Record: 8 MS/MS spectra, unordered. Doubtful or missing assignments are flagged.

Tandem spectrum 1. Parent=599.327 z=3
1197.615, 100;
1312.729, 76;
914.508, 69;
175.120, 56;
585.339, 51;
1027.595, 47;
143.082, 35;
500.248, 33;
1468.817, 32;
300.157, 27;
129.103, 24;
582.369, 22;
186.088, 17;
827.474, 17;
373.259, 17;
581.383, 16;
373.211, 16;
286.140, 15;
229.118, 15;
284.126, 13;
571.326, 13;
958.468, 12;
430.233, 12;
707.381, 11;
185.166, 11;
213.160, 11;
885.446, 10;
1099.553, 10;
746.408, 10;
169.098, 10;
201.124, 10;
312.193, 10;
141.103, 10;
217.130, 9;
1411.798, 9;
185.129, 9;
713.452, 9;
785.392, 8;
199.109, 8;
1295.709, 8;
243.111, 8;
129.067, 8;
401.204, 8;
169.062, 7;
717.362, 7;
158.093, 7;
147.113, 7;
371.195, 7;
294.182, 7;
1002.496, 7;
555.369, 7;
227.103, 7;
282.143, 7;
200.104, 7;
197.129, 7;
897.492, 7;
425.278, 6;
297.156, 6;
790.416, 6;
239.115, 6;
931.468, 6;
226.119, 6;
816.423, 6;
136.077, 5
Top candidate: AAGQGVN(deam)GIISNKPDVVR (fairly confident, 90%)
Modified residues: deamidation on N7
Molecular formula: C76H130N24O26
Bond coverage: 11 of 17
Peak annotations:
- y1, 175.120
- y3, 373.259
- y5, 585.339
- y7, 827.474
- y8, 914.508
- y9, 1027.595
- y12, 1312.729
- y13, 1411.798
- y14, 1468.817
- b2, 143.082
- b3, 200.104
- y1-17, 158.093
- y12-17, 1295.709
- internal-AG, 129.067
- internal-GQ, 186.088
- internal-IS, 201.124
- internal-GQG, 243.111
- internal-N(deam)GI, 286.140

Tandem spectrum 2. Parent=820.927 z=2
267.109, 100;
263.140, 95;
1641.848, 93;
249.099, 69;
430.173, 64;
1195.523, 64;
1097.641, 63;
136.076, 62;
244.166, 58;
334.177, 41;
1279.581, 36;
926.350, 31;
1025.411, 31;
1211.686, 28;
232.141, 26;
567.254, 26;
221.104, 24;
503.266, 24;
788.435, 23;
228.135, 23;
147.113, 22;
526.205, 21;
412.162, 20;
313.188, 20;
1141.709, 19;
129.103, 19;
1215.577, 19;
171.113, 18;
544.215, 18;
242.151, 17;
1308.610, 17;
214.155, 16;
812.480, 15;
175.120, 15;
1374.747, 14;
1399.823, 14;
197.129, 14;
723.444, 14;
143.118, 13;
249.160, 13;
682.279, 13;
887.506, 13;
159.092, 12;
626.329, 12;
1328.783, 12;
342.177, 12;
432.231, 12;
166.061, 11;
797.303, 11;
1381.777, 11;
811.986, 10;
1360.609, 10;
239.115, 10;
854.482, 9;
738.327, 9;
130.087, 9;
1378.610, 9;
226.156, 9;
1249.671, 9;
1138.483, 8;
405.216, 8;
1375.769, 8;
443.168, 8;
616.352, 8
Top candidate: EHYNPIVTALAGMPK (confident, 99%)
Modified residues: none
Molecular formula: C74H117N19O21S
Bond coverage: 10 of 14
Peak annotations:
- y1, 147.113
- y2, 244.166
- y4, 432.231
- y5, 503.266
- y6, 616.352
- y8, 788.435
- y9, 887.506
- y11, 1097.641
- y12, 1211.686
- y13, 1374.747
- b2, 267.109
- b3, 430.173
- b4, 544.215
- y1-18, 129.103
- y1-17, 130.087
- y2-18, 226.156
- b2-18, 249.099
- b3-18, 412.162
- b4-18, 526.205
- a2, 239.115
- internal-LAG, 242.151
- internal-ALAG, 313.188
- immonium Y, 136.076

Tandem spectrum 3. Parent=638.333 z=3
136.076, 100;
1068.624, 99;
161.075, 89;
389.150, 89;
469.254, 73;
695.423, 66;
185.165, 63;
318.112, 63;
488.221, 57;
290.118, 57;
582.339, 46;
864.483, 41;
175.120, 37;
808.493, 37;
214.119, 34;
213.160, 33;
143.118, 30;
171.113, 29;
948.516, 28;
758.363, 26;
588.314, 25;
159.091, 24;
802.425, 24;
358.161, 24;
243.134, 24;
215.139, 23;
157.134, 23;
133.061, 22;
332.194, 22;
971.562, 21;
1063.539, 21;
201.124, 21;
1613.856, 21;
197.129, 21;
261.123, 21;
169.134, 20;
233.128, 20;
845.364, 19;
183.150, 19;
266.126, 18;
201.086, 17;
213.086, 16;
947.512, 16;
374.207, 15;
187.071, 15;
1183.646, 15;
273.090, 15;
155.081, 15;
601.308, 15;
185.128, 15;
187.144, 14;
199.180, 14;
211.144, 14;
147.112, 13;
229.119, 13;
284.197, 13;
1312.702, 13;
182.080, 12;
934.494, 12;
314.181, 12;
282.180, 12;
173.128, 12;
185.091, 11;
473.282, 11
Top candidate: (cam)-MEAVLEDPYILIHQGK (leaning, 70%); or anything else (doubtful, 30%)
Peak annotations:
- y1, 147.112
- y3, 332.194
- y4, 469.254
- y5, 582.339
- y6, 695.423
- y7, 808.493
- y8, 971.562
- y9, 1068.624
- y10, 1183.646
- y11, 1312.702
- b2, 318.112
- b3, 389.150
- b4, 488.221
- b5, 601.308
- b7, 845.364
- y3-18, 314.181
- a1, 161.075
- a2, 290.118
- internal-AV-28, 143.118
- internal-AV, 171.113
- internal-DP-28, 185.091
- internal-VL-28, 185.165
- internal-EA, 201.086
- internal-DP, 213.086
- internal-VL, 213.160
- internal-LE-28, 215.139
- internal-PY-28, 233.128
- internal-LE, 243.134
- internal-PY, 261.123
- internal-HQ, 266.126
- internal-AVL, 284.197
- internal-LED, 358.161
- internal-PYI, 374.207
- immonium Y, 136.076

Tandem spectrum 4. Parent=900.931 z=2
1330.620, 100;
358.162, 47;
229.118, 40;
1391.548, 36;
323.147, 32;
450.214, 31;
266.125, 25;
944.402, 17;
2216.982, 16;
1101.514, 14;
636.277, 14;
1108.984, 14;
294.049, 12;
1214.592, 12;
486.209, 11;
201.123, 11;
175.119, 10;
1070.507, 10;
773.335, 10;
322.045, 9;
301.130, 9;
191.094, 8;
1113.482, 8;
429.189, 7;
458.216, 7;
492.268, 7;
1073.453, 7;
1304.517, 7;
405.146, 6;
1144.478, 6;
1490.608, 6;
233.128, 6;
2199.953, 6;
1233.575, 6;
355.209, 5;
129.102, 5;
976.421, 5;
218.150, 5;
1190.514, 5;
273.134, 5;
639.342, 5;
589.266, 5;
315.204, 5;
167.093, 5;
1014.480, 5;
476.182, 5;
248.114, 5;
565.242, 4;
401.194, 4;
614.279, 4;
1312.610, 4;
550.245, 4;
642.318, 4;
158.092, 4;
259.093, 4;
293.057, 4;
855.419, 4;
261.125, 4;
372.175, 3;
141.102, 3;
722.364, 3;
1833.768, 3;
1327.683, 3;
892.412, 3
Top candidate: VEELPYSQTDFHHAK (confident, 99%)
Modified residues: none
Molecular formula: C81H117N21O26
Bond coverage: 10 of 14
Peak annotations:
- y2, 218.150
- y3, 355.209
- y4, 492.268
- y5, 639.342
- y7, 855.419
- y9, 1070.507
- y10, 1233.575
- y11, 1330.620
- y12^2, 722.364
- b2, 229.118
- b3, 358.162
- y1-18, 129.102
- y11-18, 1312.610
- a2, 201.123
- precursor-17^2, 892.412
- internal-EEL, 372.175

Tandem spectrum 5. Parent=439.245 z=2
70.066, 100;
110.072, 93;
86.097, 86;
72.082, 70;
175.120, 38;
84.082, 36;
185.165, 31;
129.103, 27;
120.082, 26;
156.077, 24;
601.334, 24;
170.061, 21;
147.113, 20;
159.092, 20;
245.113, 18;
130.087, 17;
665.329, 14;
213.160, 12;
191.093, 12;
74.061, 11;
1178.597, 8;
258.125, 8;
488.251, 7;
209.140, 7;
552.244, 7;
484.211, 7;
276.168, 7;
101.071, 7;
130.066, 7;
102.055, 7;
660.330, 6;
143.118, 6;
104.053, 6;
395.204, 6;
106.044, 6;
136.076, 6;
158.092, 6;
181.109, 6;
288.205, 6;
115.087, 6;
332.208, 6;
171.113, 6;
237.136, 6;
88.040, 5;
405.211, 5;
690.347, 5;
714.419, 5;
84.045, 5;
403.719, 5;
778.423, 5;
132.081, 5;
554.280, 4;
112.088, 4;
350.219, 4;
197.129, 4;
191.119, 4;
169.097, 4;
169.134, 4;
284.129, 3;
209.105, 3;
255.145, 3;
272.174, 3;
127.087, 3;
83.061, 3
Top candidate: VLLM(ox)ETR (fairly confident, 95%)
Modified residues: oxidation on M4
Molecular formula: C37H68N10O12S
Bond coverage: 6 of 6
Peak annotations:
- y1, 175.120
- y2, 276.168
- y3, 405.211
- y4, 552.244
- y5, 665.329
- y6, 778.423
- b2, 213.160
- y1-17, 158.092
- y4-64, 488.251
- y5-64, 601.334
- y6-64, 714.419
- a2, 185.165
- immonium V, 72.082
- immonium T, 74.061
- immonium E-18, 84.045
- immonium L/I, 86.097
- immonium E, 102.055
- immonium M, 104.053
- immonium R-17, 112.088

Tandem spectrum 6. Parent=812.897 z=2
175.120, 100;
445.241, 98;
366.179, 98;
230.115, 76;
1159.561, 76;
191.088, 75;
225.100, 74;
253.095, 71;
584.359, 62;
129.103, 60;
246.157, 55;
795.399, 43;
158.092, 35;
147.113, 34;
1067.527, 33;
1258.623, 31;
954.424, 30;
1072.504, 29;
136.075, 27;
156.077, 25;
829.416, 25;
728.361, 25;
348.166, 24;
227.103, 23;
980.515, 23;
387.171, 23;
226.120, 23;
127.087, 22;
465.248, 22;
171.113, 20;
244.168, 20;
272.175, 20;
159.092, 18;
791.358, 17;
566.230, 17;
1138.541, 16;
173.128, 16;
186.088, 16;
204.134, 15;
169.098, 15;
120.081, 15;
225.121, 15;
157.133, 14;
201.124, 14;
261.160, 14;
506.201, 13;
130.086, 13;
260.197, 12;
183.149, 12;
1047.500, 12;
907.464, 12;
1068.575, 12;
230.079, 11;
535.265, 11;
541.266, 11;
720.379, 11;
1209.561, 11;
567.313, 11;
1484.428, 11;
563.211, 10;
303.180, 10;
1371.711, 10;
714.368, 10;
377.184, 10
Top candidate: N(deam)HLVSGWTGPEPGSGK at M+1 (fairly confident, 90%)
Modified residues: deamidation on N1
Molecular formula: C71H106N20O24
Bond coverage: 9 of 15
Peak annotations:
- y1, 147.113
- y2, 204.134
- y5, 445.241
- y8, 728.361
- y9, 829.416
- y11, 1072.504
- y12, 1159.561
- y13, 1258.623
- y14, 1371.711
- b2, 253.095
- b3, 366.179
- b4, 465.248
- y1-18, 129.103
- y1-17, 130.086
- b3-18, 348.166
- a2, 225.100
- immonium W, 159.092

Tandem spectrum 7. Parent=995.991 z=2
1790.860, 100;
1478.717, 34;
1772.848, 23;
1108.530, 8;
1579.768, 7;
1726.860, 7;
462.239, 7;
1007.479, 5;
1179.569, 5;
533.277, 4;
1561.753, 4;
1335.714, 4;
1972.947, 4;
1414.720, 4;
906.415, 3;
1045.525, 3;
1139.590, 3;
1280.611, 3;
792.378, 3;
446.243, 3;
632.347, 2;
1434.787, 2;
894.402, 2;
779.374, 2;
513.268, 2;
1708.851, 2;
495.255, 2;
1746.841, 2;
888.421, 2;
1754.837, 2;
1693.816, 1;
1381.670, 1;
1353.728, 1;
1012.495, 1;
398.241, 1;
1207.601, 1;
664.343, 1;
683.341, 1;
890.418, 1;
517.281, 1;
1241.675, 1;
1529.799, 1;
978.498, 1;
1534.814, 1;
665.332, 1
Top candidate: SIPNTPTTATLDDATM(ox)IGR (confident, 99%)
Modified residues: oxidation on M16
Molecular formula: C82H139N23O32S
Bond coverage: 12 of 18
Peak annotations:
- y6, 664.343
- y7, 779.374
- y8, 894.402
- y9, 1007.479
- y10, 1108.530
- y11, 1179.569
- y12, 1280.611
- y13, 1381.670
- y14, 1478.717
- y15, 1579.768
- y16, 1693.816
- y17, 1790.860
- b5, 513.268
- y14-64, 1414.720
- y15-18, 1561.753
- y17-64, 1726.860
- y17-18, 1772.848
- b5-18, 495.255

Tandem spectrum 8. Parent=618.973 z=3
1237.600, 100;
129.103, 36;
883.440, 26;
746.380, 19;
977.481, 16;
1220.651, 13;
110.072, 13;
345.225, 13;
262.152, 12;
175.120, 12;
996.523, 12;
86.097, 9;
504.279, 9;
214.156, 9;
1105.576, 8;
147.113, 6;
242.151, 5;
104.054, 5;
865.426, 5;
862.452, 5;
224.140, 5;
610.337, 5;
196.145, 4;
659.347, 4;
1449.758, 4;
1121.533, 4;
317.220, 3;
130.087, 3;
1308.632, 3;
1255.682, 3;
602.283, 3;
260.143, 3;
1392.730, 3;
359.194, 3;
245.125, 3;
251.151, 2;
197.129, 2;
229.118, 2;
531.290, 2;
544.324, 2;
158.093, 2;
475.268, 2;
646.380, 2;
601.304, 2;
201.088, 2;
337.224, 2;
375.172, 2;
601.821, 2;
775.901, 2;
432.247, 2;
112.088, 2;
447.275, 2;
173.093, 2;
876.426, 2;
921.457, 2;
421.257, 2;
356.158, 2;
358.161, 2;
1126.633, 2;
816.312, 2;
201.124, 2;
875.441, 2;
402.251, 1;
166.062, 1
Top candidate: DSTTGHETVVRPGDVQR at M+1 (leaning, 80%); or anything else (doubtful, 20%)
Peak annotations:
- y1, 175.120
- y3, 402.251
- y10, 1126.633
- y11, 1255.682
- y12, 1392.730
- y13, 1449.758
- y14^2, 775.901
- y1-17, 158.093
- immonium H, 110.072
- immonium R-17, 112.088

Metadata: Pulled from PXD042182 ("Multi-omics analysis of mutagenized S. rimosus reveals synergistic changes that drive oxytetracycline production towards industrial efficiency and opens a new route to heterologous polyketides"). Sample source (organism): Streptomyces rimosus subsp. rimosus. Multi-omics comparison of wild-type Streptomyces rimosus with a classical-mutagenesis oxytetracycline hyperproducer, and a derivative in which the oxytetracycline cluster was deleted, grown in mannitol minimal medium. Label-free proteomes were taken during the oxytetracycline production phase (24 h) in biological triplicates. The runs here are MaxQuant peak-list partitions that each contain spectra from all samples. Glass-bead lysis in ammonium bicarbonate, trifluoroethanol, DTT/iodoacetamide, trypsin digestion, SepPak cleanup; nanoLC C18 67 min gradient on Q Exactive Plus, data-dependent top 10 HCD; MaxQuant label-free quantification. Digestion of the proteins employed trypsin. Note that fragments of known charge are reported as if singly charged.